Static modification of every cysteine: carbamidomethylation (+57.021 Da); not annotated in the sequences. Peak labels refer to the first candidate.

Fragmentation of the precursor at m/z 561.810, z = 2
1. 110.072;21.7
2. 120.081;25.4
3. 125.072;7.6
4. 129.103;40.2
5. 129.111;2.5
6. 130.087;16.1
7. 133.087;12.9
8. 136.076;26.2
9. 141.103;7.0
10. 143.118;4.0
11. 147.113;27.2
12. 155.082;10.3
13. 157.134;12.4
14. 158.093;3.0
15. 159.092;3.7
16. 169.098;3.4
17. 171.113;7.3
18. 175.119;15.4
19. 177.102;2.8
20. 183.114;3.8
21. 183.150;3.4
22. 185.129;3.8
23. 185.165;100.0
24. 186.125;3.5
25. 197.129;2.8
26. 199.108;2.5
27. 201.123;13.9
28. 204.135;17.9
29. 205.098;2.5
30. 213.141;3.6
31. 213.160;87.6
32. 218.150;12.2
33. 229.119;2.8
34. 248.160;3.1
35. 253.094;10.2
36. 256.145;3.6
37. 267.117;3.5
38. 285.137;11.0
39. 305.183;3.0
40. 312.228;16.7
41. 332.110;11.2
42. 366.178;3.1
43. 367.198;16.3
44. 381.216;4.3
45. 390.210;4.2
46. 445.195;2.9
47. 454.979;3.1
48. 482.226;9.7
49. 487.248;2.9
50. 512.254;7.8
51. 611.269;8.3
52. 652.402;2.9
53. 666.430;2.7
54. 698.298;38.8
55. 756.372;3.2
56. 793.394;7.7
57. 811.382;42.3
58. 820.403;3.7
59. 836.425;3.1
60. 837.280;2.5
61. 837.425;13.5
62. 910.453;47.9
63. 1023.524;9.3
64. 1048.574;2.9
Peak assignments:
- y1, 147.113
- y2, 204.135
- y3, 367.198
- y4, 482.226
- y5, 611.269
- y6, 698.298
- y7, 811.382
- y8, 910.453
- y9, 1023.524
- b2, 213.160
- b3, 312.228
- y1-H2O, 129.103
- y1-NH3, 130.087
- y2-H2O, 186.125
- a2, 185.165
- internal LS-H2O, 183.114
- internal LS, 201.123
- internal SQ(deam)D, 332.110
- internal LSQ(deam)D, 445.195
- imm. Y, 136.076
Sequence: VLVLSQ(deam)DYGK
P(correct): 90%
PTMs: deamidation on Q6 | Explained intensity: 66% | Source protein: Spectrin beta chain, non-erythrocytic 1 (SPTBN1, Q01082) | Location: 549-558 | Organism: Homo sapiens | Observed mass: 1121.605 Da | Order not fixed by the main ion series: none

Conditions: Organism(s): Homo sapiens. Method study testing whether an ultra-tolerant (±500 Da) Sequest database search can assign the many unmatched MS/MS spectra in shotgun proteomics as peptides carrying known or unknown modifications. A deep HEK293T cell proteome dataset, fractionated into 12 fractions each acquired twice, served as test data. Proteolysis was carried out with trypsin. Fragmented by HCD.